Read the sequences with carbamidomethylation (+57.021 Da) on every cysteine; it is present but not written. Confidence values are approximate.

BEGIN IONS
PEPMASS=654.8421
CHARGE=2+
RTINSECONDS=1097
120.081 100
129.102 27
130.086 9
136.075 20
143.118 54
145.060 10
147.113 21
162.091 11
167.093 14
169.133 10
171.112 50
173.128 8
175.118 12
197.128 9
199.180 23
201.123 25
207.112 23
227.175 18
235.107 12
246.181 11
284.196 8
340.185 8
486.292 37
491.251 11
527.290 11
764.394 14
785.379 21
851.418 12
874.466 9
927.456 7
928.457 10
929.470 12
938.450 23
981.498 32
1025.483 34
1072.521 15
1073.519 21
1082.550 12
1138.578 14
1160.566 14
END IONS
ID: AVLSSSGFQADVK
Posterior probability: 0.99
Modifications: none
Molecular formula: C57H93N15O20
Calculated monoisotopic mass: 1307.6721 Da
Precursor mass error: -1.9 ppm
Explained intensity: 55%
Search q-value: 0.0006
From protein: Proteasome subunit beta type-1 (PBF1, P42742)
Location: 56-68
Neutral mass: 1307.670 Da
Order taken from the database: A1-V2, G7-D11
Annotation: imm(F) = 120.08, y1-H2O = 129.10, y1-NH3 = 130.09, a2 = 143.12, int SG = 145.06, y1 = 147.11, b2 = 171.11, int LS-CO = 173.13, int LS = 201.12, y2 = 246.18, b3 = 284.20, b6-H2O = 527.29, y7 = 764.39, y8 = 851.42, y9 = 938.45, y10 = 1025.48, y11 = 1138.58

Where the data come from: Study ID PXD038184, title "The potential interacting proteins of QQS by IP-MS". Sample origin: Arabidopsis thaliana. Recorded for this sample: material: anthers; time: flower stage 12-15; extract: immunoprecipitate. Digest: trypsin. Setup: LTQ, HCD.